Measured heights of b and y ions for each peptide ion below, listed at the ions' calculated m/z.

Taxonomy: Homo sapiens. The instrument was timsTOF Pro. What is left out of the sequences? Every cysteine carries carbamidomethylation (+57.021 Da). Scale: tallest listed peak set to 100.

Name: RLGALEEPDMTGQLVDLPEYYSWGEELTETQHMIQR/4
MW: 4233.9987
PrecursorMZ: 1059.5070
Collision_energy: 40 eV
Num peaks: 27
457.237 68 y7++
511.335 23 b5+
547.302 35 y4+
607.298 73 b11++
635.808 44 b12++
640.378 52 b6+
684.361 31 y5+
699.838 99 b13++
756.380 100 b14++
757.867 52 y12++
769.420 55 b7+
805.914 81 b15++
863.427 95 b16++
866.473 44 b8+
879.417 37 y14++
919.969 67 b17++
981.500 37 b9+
1112.541 23 b10+
1199.044 27 y19++
1213.588 36 b11+
1255.586 56 y20++
1270.610 26 b12+
1313.100 47 y21++
1362.634 58 y22++
1398.668 43 b13+
1511.716 46 y25++
1511.752 6 b14+

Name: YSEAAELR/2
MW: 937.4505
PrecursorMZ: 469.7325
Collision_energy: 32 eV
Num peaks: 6
288.203 96 y2+
417.246 56 y3+
488.283 63 y4+
559.320 63 y5+
688.362 100 y6+
775.394 66 y7+

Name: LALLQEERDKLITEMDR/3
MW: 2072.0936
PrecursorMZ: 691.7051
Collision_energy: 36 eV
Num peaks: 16
411.297 45 b4+
421.186 42 y3+
550.229 84 y4+
638.838 64 y10++
651.277 56 y5+
655.377 44 b11++
703.359 34 y11++
764.361 57 y6+
831.909 49 y13++
888.451 100 y14++
944.993 44 y15++
953.541 26 b8+
980.512 51 y16++
1005.540 12 y8+
1068.568 34 b9+
1196.663 25 b10+

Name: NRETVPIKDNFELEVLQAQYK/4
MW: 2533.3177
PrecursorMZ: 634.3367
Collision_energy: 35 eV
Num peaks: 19
310.176 81 y2+
349.185 91 b6++
438.235 74 y3+
509.272 55 y4+
527.288 72 b9++
584.309 72 b10++
600.310 62 b5+
637.330 39 y5+
657.844 86 b11++
697.363 28 b6+
722.365 65 b12++
750.414 72 y6+
778.907 60 b13++
810.447 61 b7+
843.428 72 b14++
849.483 78 y7+
938.542 100 b8+
978.525 16 y8+
1091.609 42 y9+

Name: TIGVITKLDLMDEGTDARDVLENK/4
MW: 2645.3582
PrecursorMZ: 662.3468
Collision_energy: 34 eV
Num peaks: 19
272.160 59 b3+
371.229 64 b4+
390.198 49 y3+
503.282 38 y4+
530.275 100 y9++
602.351 37 y5+
609.310 27 y11++
673.831 6 y12++
717.378 31 y6+
731.344 15 y13++
796.865 55 y14++
853.407 53 y15++
873.479 34 y7+
910.920 30 y16++
944.516 32 y8+
967.462 40 y17++
1031.510 53 y18++
1082.034 41 y19++
1217.612 32 y11+

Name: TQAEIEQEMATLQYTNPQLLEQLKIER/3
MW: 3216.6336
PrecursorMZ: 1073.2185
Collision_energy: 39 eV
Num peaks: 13
230.114 34 b2+
304.162 42 y2+
417.246 49 y3+
430.193 69 b4+
543.277 61 b5+
545.341 56 y4+
672.320 57 b6+
683.906 58 y11++
740.928 97 y12++
800.378 56 b7+
872.983 100 y14++
1338.189 57 y22++
1473.689 18 b13+